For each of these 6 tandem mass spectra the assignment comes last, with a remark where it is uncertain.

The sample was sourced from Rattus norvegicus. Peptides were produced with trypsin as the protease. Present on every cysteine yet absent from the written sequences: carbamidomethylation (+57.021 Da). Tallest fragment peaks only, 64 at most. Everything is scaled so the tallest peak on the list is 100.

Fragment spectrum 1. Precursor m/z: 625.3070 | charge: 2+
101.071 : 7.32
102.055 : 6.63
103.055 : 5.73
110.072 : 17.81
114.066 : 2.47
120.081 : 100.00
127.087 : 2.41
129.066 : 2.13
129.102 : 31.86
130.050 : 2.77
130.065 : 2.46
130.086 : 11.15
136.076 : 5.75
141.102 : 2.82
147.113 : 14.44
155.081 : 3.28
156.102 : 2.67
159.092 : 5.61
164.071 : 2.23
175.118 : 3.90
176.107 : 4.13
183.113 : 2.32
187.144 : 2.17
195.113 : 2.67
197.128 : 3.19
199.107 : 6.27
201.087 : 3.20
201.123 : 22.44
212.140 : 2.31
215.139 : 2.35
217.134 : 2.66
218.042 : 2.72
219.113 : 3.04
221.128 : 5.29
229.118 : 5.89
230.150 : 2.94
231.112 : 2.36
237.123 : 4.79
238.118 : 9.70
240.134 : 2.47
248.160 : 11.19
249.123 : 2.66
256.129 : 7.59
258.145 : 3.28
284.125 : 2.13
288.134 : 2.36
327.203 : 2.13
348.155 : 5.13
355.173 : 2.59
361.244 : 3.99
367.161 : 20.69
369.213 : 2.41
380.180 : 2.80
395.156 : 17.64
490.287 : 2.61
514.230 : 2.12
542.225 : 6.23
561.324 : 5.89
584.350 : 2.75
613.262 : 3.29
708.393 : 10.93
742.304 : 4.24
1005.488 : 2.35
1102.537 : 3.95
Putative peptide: FPN[Ammonia-loss]AEFAEITK
Conf.: 70%
Annotation: y1 147.113; y2 248.160; y3 361.244; y4 490.287; y5 561.324; y6 708.393; y9 1005.488; y10 1102.537; b5 542.225; y1-H2O 129.102; y1-NH3 130.086; y2-H2O 230.150; a2 217.134; a5 514.230; int AEF 348.155; int PN[Ammonia-loss]AE 395.156; int PN[Ammonia-loss]AEFA 613.262; imm(E) 102.055; imm(F) 120.081

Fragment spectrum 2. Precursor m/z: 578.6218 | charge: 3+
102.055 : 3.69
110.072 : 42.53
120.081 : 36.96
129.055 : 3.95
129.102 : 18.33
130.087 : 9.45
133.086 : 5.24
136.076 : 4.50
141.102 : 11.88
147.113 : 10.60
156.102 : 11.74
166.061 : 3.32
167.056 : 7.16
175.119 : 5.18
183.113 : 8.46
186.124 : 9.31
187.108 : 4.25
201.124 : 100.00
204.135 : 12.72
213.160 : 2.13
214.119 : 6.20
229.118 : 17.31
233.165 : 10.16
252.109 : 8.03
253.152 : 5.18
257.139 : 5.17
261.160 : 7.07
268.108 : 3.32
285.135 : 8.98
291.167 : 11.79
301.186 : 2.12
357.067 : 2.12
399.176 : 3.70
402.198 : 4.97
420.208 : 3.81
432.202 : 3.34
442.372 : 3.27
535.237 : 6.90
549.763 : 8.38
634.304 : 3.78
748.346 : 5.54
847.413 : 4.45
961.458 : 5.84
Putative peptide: DIIFFHNVNVDESGK
Conf.: 99%
Annotation: y1 147.113; y2 204.135; y3 291.167; y4 420.208; y5 535.237; y6 634.304; y7 748.346; y8 847.413; y9 961.458; y10++ 549.763; b2 229.118; y1-H2O 129.102; y1-NH3 130.087; y2-H2O 186.124; y2-NH3 187.108; y4-H2O 402.198; a2 201.124; int NV 214.119; int IF-CO 233.165; int HN 252.109; int FH-CO 257.139; int IF 261.160; int FH 285.135; int FHN 399.176; int FFH 432.202; imm(E) 102.055; imm(H) 110.072; imm(F) 120.081

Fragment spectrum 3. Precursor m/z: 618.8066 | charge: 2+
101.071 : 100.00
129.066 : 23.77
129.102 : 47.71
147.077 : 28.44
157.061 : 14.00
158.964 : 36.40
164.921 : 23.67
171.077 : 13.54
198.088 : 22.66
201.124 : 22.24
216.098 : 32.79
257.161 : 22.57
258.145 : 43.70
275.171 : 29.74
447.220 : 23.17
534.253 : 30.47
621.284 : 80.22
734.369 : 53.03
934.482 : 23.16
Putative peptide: SSQSLLSSGN[Deamidated]QK
Conf.: 98%
Annotation: y2 275.171; y4 447.220; y5 534.253; y6 621.284; y7 734.369; y9 934.482; y1-H2O 129.102; y2-H2O 257.161; y2-NH3 258.145; b2-H2O 157.061; a2 147.077; int SQ-H2O 198.088; int SL 201.124; int SQ 216.098; imm(Q) 101.071

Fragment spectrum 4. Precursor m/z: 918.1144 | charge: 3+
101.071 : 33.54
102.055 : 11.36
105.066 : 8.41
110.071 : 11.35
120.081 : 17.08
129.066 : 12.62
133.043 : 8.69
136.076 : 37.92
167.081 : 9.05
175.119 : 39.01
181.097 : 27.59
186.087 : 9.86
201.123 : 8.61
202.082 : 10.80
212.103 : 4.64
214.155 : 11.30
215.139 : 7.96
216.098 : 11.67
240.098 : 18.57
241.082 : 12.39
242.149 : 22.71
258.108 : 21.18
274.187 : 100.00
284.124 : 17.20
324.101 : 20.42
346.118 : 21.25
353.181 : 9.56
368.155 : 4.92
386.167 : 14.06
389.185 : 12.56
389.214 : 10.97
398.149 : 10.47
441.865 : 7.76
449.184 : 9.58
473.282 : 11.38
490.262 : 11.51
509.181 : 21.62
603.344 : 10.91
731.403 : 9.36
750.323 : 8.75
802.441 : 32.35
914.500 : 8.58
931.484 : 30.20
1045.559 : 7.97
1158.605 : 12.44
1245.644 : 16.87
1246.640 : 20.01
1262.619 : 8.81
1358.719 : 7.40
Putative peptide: YCGQLQQIQEQISEMEAQLAQVR picked at isotope +2
Conf.: 90%
Annotation: y1 175.119; y2 274.187; y4 473.282; y8 914.500; b2 324.101; b4 509.181; b6 750.323; int CGQ 346.118; int QEQ-H2O 368.155; int QEQ 386.167; imm(Q) 101.071; imm(E) 102.055; imm(C(cam)) 133.043; imm(Y) 136.076

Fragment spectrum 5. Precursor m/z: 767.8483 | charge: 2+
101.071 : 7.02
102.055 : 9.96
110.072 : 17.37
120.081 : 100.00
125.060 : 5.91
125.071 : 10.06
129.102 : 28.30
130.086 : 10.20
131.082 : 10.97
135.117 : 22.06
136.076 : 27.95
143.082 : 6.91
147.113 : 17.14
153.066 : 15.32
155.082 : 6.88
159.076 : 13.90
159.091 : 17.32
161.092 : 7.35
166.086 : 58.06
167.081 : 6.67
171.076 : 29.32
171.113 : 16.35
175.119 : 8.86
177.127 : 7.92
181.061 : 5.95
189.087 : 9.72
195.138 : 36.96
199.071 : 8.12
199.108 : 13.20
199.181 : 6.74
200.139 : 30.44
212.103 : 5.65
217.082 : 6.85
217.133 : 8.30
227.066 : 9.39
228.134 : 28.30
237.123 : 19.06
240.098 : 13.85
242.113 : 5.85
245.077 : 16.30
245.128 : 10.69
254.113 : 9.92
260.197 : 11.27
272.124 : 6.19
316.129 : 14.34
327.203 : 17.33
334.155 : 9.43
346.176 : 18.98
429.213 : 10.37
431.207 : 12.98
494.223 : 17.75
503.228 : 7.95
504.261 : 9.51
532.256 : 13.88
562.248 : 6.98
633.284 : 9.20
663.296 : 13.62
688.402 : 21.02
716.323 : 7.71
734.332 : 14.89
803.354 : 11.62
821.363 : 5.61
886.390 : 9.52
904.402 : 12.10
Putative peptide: TPFWMASTTSTSAF
Conf.: 99%
Annotation: y1 166.086; y2 237.123; b2 199.108; b3 346.176; b4 532.256; b5 663.296; b6 734.332; b7 821.363; y5-H2O 494.223; b6-H2O 716.323; b7-H2O 803.354; b8-H2O 904.402; a2 171.113; a4 504.261; int PFW 431.207; int PFWM 562.248; int PFWMA 633.284; imm(F) 120.081; imm(W) 159.091

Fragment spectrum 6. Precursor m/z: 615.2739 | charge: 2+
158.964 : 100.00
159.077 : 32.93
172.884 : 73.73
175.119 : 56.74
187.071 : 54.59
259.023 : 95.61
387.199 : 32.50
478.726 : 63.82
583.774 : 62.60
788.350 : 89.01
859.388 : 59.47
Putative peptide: GESPAGQ[Deamidated]QSPDR
Conf.: 55%
Next best: GESPAGQQ[Deamidated]SPDR 40%
The fragments leave the site open.
Annotation (top candidate): y1 175.119; y3 387.199; y7 788.350; y8 859.388; y9++ 478.726; b2 187.071; a2 159.077